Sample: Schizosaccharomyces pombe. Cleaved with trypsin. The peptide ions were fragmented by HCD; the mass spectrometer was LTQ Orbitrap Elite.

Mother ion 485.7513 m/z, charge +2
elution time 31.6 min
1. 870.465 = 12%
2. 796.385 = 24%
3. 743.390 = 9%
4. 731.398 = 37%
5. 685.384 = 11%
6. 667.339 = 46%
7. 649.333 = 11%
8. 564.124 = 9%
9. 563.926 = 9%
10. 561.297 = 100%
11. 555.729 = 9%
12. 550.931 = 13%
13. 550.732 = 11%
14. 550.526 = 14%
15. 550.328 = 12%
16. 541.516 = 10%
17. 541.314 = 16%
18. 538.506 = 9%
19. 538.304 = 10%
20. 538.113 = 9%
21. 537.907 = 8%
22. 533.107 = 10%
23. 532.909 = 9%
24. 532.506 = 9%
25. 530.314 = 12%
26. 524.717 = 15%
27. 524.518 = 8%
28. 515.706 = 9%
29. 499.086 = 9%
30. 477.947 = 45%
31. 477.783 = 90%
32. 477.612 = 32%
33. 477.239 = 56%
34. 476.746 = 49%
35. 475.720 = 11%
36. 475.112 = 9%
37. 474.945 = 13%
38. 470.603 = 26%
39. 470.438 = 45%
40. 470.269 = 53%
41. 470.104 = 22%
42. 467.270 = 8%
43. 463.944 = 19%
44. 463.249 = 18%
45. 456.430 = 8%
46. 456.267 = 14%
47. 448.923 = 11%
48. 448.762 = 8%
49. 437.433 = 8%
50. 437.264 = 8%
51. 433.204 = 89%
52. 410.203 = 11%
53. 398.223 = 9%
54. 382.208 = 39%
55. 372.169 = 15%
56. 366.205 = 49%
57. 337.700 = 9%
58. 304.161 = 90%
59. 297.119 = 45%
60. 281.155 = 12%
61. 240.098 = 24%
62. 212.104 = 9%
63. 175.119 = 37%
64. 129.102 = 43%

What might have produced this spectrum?
(pyro)-QQGLKEER (prob. 0.99)

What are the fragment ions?
175.119 is y1; 212.104 is a2; 240.098 is b2; 281.155 is y4++; 297.119 is b3; 304.161 is y2; 366.205 is y6++; 382.208 is a4; 410.203 is b4; 433.204 is y3; 476.746 is precursor-H2O++; 477.239 is precursor-NH3++; 538.304 is b5; 561.297 is y4; 649.333 is b6-H2O; 667.339 is b6; 731.398 is y6; 796.385 is b7

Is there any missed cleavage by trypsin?
Uncut after K5; total 1.

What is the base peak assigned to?
m/z 561.297 represents y4, namely the last 4 residues (KEER), charge 1+.